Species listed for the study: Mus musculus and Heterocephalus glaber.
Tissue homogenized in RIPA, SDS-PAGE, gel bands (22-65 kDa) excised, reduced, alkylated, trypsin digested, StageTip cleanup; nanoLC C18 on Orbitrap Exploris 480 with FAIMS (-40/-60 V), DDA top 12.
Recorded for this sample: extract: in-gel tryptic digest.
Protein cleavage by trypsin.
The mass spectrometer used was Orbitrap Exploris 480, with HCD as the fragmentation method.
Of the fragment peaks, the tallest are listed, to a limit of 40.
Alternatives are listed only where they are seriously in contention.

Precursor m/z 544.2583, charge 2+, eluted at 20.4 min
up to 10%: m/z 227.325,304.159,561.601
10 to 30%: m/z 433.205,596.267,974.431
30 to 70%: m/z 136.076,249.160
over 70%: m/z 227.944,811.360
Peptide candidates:
  LYSQYEER (99%)
Modifications: none; Theoretical neutral mass: 1086.4982 Da; Mass error: +3.5 ppm; Share of listed intensity explained: 74%; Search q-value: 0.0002; Precursor neutral mass: 1086.502 Da; Order not shown by the fragments: S3-Q4, E7-R8
What each peak is: y2 +ER (304.159), y3 +E (433.205), y4 +Y (596.267), y6 +SQ (811.360), y7 +Y (974.431), a2 (249.160), imm. Y (136.076)